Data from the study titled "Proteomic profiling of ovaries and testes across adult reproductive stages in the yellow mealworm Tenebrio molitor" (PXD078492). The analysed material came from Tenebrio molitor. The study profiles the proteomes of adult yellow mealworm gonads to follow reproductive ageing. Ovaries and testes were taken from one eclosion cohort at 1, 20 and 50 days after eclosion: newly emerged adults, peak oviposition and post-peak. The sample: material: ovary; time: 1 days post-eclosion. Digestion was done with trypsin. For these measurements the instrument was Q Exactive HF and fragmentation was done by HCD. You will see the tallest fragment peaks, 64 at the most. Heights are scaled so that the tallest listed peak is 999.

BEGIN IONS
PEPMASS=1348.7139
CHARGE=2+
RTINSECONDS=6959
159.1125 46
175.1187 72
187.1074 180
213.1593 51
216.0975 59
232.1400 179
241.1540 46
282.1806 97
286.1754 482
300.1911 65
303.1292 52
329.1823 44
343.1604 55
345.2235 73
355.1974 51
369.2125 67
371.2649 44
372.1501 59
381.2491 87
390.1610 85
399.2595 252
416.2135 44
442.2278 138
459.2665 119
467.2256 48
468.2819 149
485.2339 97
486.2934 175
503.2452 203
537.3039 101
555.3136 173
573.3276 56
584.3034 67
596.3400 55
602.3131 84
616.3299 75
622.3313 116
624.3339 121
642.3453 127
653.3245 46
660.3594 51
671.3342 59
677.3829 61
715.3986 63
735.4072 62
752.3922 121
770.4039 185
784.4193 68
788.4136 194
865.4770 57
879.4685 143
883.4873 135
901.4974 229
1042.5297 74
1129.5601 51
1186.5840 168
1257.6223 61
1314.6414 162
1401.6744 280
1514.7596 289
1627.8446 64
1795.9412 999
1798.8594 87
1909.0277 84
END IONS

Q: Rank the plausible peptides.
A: SVVLSSSQIPAILSGAGSYGSLYNLGR
Reliability: secure

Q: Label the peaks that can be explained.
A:
y1	175.1187
y2	232.1400
y3	345.2235
y4	459.2665
y5	622.3313
y6	735.4072
y8	879.4685
y9	1042.5297
y10	1129.5601
y11	1186.5840
y12	1257.6223
y13	1314.6414
y14	1401.6744
y15	1514.7596
y16	1627.8446
y18	1795.9412
y19	1909.0277
b2	187.1074
b3	286.1754
b4	399.2595
b5	486.2934
b6	573.3276
b7	660.3594
b8	788.4136
b9	901.4974
b4-H2O	381.2491
b5-H2O	468.2819
b6-H2O	555.3136
b7-H2O	642.3453
b8-H2O	770.4039
b9-H2O	883.4873
a2	159.1125
a4	371.2649
internal VL	213.1593
internal SQ	216.0975
internal IPA	282.1806
internal VLS	300.1911
internal SSQ	303.1292
internal SQI	329.1823
internal SSSQ	390.1610
internal SSQI	416.2135

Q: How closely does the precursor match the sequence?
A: Calculated m/z: 1348.7163; error: -1.8 ppm.

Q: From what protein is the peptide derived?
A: 56 kDa early-staged encapsulation-inducing protein (enp-2, Q9Y1W6), residues 272 to 298.

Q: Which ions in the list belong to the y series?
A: y1, y2, y3, y4, y5, y6, y8, y9, y10, y11, y12, y13, y14, y15, y16, y18 and y19.